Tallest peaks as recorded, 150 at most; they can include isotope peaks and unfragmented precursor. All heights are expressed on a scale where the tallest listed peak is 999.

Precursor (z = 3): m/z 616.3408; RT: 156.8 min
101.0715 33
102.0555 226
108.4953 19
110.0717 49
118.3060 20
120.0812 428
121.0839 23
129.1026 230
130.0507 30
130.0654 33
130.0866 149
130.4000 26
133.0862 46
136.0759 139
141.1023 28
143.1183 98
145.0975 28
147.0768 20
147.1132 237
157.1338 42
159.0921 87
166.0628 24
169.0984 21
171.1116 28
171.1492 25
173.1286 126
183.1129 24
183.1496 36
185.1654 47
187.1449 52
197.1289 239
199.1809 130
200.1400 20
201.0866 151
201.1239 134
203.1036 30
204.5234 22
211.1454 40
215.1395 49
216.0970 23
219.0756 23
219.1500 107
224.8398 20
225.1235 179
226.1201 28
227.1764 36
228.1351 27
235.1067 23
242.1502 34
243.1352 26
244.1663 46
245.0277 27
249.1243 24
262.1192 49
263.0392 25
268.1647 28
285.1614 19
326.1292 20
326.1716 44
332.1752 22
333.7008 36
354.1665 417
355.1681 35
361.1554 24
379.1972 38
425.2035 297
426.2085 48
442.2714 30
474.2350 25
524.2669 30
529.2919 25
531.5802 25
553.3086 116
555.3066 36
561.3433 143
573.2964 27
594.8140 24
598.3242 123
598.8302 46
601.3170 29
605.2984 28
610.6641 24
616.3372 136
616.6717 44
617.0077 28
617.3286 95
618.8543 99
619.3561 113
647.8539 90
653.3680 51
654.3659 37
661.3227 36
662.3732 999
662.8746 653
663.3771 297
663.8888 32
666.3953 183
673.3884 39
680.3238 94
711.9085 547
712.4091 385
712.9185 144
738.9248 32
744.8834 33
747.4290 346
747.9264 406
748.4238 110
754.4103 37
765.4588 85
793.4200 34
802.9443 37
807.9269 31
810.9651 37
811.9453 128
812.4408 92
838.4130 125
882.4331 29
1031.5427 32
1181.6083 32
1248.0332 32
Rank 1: [Gln->pyro-Glu]-QLEAVSDRVTVLYRSK
Confidence: near certain, 99%
Other contenders: none
Mods: cyclisation to pyroglutamate on the N-terminus
Monoisotopic mass: 1845.9949 Da
Error: +3.1 ppm
Intensity explained: 71%
From protein: Ubiquinone biosynthesis monooxygenase COQ6, mitochondrial (COQ6, Q9Y2Z9)
Location: 155-170
Neutral mass: 1846.001 Da
Peaks accounted for: Q immonium 101.0715 | E immonium 102.0555 | y1-H2O 129.1026 | y1-NH3 130.0866 | Y immonium 136.0759 | int AV-CO 143.1183 | y1 147.1132 | int AV 171.1116 | int VT-CO 173.1286 | int VT-H2O 183.1129 | a2 197.1289 | int EA 201.0866 | int VT 201.1239 | int LE-CO 215.1395 | b2 225.1235 | int LE 243.1352 | a3 326.1716 | y5²⁺ 333.7008 | b3 354.1665 | b3+i 355.1681 | b4 425.2035 | b4+i 426.2085 | b5 524.2669 | y4 553.3086 | y9²⁺ 561.3433 | p-NH3³⁺ 610.6641 | p³⁺ 616.3372 | p³⁺+i 616.6717 | p³⁺+2i 617.0077 | y10²⁺ 618.8543 | y10²⁺+i 619.3561 | b12²⁺ 647.8539 | y11-H2O²⁺ 653.3680 | y11²⁺ 662.3732 | y11²⁺+i 662.8746 | y11²⁺+2i 663.3771 | y5 666.3953 | y12²⁺ 711.9085 | y12²⁺+i 712.4091 | y13²⁺ 747.4290 | y13²⁺+i 747.9264 | y13²⁺+2i 748.4238 | y6 765.4588 | y14-H2O²⁺ 802.9443 | y14²⁺ 811.9453 | y14²⁺+i 812.4408 | b8 882.4331 | b11 1181.6083

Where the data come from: organism=Homo sapiens. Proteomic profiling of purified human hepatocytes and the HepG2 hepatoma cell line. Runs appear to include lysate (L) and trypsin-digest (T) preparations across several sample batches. Digestion: trypsin. The spectra were recorded with HCD fragmentation.